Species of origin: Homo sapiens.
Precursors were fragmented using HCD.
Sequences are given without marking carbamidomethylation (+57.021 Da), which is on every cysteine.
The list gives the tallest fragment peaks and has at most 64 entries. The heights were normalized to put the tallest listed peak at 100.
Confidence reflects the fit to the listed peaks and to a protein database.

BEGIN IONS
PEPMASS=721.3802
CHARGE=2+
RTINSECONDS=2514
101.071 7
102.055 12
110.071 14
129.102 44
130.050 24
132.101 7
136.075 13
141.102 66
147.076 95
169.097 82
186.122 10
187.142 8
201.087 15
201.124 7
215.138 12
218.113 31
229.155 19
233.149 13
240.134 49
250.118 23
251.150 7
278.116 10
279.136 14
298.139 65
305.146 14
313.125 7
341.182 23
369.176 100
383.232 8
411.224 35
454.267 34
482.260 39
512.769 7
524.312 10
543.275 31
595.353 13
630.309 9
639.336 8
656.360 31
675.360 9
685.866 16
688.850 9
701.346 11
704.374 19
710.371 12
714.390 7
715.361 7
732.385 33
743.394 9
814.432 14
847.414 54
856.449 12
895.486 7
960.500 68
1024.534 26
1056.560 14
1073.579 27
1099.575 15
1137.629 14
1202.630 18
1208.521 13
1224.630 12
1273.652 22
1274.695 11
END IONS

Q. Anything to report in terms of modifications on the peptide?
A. Yes, the peptide has deamidation on N7.

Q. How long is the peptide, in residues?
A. The peptide is 14 residues long.

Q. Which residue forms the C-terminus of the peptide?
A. Q (glutamine).

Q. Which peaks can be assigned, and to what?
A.
- 147.076: y1 +Q
- 218.113: y2 +A
- 305.146: y3 +S
- 675.360: y6 +KEI
- 732.385: y7 +G
- 847.414: y8 +N[+0.9840]
- 960.500: y9 +L
- 1073.579: y10 +I
- 1202.630: y11 +E
- 1273.652: y12 +A
- 685.866: y13++ +P
- 169.097: b2 +AP
- 240.134: b3 +A
- 369.176: b4 +E
- 482.260: b5 +I
- 595.353: b6 +L
- 710.371: b7 +N[+0.9840]
- 895.486: b9 +GK
- 1024.534: b10 +E
- 512.769: b10++
- 1137.629: b11 +I
- 1224.630: b12 +S
- 130.050: y1-NH3
- 201.087: y2-NH3
- 715.361: y7-NH3
- 1056.560: y10-NH3
- 639.336: b13-H2O++
- 141.102: a2
- 341.182: a4
- 454.267: a5
- 186.122: internal GK
- 201.124: internal IS
- 298.139: internal PAE
- 411.224: internal PAEI
- 101.071: immonium Q
- 102.055: immonium E

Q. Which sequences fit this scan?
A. APAEILN[+0.9840]GKEISAQ
Assignment confidence: 0.99

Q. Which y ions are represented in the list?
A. y1, y2, y3, y6, y7, y8, y9, y10, y11, y12 and y13.

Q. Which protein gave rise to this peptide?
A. C-1-tetrahydrofolate synthase, cytoplasmic (MTHFD1, P11586), residues 2 to 15.